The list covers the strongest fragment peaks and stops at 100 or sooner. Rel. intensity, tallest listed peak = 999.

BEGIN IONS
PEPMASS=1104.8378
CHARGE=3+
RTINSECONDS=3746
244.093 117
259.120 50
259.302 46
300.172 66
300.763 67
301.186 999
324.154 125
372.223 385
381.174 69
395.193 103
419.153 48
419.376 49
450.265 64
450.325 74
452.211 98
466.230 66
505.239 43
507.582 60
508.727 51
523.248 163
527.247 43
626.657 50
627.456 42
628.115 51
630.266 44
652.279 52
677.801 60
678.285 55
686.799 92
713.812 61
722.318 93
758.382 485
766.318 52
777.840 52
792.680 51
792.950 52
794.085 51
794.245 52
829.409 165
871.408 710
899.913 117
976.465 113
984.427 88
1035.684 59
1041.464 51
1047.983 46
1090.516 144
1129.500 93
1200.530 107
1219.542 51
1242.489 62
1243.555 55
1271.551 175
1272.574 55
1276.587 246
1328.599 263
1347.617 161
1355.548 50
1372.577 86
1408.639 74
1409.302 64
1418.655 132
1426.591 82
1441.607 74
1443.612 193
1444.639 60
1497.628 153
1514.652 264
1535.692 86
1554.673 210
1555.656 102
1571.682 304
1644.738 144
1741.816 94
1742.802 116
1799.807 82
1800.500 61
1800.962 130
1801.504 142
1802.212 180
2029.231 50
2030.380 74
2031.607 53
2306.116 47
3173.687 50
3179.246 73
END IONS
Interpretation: QDPGTDRTEDSGLAAGPPEAAGENFAPCSVAPGK
Confidence: good
Mods: none
Calculated monoisotopic mass: 3311.5001 Da
Error: -2.6 ppm
Bond coverage: 16 of 33
Protein match: FLYWCH family member 2 (FLYWCH2, Q96CP2)
Taxon: Homo sapiens
Fragment assignments:
- 244.09: b2
- 301.19: y3
- 324.15: int PPE
- 372.22: y4
- 381.17: int GPPE
- 395.19: int PPEA
- 523.25: int PPEAAG
- 630.27: b12^2
- 677.80: b13-H2O^2
- 678.29: b13-NH3^2
- 686.80: b13^2
- 713.81: b14-NH3^2
- 722.32: b14^2
- 758.38: y8
- 777.84: b16-NH3^2
- 829.41: y9
- 871.41: y18^2
- 899.91: y19^2
- 976.47: y10
- 1090.52: y11
- 1242.49: b12-NH3
- 1276.59: y13
- 1347.62: y14
- 1355.55: b13-NH3
- 1372.58: b13
- 1418.66: y15
- 1426.59: b14-NH3
- 1443.61: b14
- 1497.63: b15-NH3
- 1514.65: b15
- 1554.67: b16-NH3
- 1571.68: b16
- 1644.74: y17
- 1741.82: y18

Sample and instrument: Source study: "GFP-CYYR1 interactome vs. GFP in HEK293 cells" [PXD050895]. Organism: Homo sapiens. The study asks which proteins interact with the previously uncharacterised protein CYYR1. HEK293 cells were transfected with GFP-CYYR1 or GFP alone, and lysates were purified on GFP-Trap resin and compared by label-free quantitative proteomics, with five biological replicates per condition. GFP-Trap pull-down from transfected HEK293 lysates, on-bead trypsin/LysC digestion, C18 StageTip desalting; nanoLC (50 cm C18, 91 min gradient) on Q Exactive HF-X, data-dependent top-20 HCD, label-free quantification. Sample conditions: strain: HEK293; material: cell lysate; extract: GFP-Trap affinity pull-down. Cleaved with trypsin. These are HCD spectra acquired on Q Exactive HF-X.